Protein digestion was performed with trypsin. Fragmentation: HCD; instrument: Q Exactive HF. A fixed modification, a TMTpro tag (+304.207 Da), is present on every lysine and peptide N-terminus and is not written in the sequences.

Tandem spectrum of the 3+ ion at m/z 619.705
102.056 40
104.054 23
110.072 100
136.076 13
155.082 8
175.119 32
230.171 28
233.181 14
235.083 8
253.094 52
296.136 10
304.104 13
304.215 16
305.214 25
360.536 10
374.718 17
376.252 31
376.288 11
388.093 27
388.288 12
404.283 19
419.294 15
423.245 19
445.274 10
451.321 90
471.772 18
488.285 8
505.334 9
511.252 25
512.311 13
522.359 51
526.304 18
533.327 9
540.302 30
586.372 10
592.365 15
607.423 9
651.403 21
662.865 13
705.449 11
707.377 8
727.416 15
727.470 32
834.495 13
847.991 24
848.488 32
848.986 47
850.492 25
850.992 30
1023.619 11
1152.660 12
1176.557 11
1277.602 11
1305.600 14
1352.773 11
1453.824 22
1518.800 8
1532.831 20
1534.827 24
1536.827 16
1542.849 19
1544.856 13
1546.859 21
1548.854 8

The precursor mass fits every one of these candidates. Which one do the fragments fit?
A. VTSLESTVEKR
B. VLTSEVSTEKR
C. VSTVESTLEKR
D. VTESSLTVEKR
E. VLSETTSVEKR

Candidate A.

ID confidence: 0.99
Fragment ions:
102.056,imm. E
175.119,y1
304.215,y2²⁺
305.214,whole tag
376.288,a1
404.283,b1
505.334,b2
512.311,y6²⁺
592.365,b3
607.423,y2
705.449,b4
727.416,y10²⁺
834.495,b5
1023.619,y6
1152.660,y7
1352.773,y9
1453.824,y10